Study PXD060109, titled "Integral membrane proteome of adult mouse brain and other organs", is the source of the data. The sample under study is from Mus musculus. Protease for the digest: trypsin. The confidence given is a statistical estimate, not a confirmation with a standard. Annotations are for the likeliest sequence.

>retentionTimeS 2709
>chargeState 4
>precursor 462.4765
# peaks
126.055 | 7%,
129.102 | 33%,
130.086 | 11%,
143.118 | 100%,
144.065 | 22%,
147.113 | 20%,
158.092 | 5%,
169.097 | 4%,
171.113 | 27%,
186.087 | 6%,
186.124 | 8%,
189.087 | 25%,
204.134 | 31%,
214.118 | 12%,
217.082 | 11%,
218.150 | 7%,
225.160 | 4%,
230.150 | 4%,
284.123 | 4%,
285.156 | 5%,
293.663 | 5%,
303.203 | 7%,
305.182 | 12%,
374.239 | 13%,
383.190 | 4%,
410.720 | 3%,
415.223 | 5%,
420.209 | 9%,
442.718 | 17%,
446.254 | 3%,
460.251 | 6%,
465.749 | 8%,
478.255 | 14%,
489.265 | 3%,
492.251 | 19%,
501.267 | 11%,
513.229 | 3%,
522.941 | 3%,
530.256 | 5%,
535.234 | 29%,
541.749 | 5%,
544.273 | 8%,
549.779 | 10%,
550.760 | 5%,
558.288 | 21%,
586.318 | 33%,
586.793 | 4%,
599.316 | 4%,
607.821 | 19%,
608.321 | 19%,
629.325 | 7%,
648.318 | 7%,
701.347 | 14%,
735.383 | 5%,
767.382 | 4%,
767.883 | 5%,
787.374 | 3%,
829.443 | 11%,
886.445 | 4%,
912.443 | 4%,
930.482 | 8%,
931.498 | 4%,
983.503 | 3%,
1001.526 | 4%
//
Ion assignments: y1 at 147.113, y2 at 218.150, y3 at 305.182, y4 at 420.209, y5 at 535.234, y6 at 648.318, y13^2 at 767.382, y14^3 at 544.273, b2 at 217.082, b9^2 at 550.760, y1-H2O at 129.102, y1-NH3 at 130.086, y13-CH4SO^2 at 735.383, b9-H2O^2 at 541.749, a2 at 189.087, int. PKREEM[+15.9949] at 787.374, y13^2 isotope at 767.883
Ranked matches:
1. DTPPKREEM[+15.9949]VLDDSAK [99%]
Modifications: oxidation on M9; Error: -0.5 ppm; Explained intensity: 27%; Order taken from the database: D1-T2, P4-M9
Probably mixed in: GIVNATKDPDAVGK, 3+, precursor 462.25. Ions: b2 at 171.113, y2 at 204.134, y3 at 303.203, y4 at 374.239, y5 at 489.265, y6 at 586.318, y7 at 701.347, y8 at 829.443, y9 at 930.482, y10 at 1001.526